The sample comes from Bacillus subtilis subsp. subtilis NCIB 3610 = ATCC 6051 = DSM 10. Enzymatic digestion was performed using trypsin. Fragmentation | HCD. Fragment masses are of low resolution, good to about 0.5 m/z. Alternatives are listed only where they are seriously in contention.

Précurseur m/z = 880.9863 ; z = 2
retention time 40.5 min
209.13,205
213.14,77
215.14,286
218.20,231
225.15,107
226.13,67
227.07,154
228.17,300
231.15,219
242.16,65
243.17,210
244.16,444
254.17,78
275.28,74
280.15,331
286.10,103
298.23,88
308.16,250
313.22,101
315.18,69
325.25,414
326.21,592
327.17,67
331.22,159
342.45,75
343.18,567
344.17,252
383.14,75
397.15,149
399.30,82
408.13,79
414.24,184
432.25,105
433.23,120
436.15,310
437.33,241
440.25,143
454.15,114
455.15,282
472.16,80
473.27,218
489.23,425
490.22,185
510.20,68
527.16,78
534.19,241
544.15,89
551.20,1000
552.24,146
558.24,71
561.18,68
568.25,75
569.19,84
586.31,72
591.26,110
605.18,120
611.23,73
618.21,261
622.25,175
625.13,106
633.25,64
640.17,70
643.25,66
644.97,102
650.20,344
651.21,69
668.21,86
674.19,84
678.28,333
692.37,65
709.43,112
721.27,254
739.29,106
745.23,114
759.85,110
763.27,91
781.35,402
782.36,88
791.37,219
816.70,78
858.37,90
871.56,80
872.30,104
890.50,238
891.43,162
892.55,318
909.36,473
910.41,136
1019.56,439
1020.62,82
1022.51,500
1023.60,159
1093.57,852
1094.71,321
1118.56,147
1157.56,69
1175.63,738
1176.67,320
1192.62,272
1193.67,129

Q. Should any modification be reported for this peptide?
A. No reportable modification.

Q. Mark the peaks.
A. 1175.63 y12, 326.21 b3-H2O, 1019.56 y10, 678.28 y7, 1176.67 y12 isotope, 215.14 a2, 455.15 b4-H2O, 890.50 y9, 791.37 y8, 473.27 b4, 243.17 b2, 891.43 y9 isotope, 1118.56 y11, 433.23 y4, 709.43 y14^2, 591.26 y6, 759.85 y15^2, 225.15 b2-H2O, 644.97 y13^2, 1020.62 y10 isotope, 871.56 b8, 472.16 y5-H2O, 816.70 y16^2, 568.25 b5-H2O, 275.28 y2, 586.31 b5, 558.24 a5, 1157.56 y12-H2O, 510.20 y10^2, 643.25 b6

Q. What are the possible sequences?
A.
* ELTELGVEVISTGGTKK (0.99)

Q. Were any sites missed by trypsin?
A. The missed-cleavage count is 1, with no cut after K16.

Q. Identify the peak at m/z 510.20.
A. m/z 510.20 is labelled y10^2, which refers to the last 10 residues (EVISTGGTKK), charge 2+.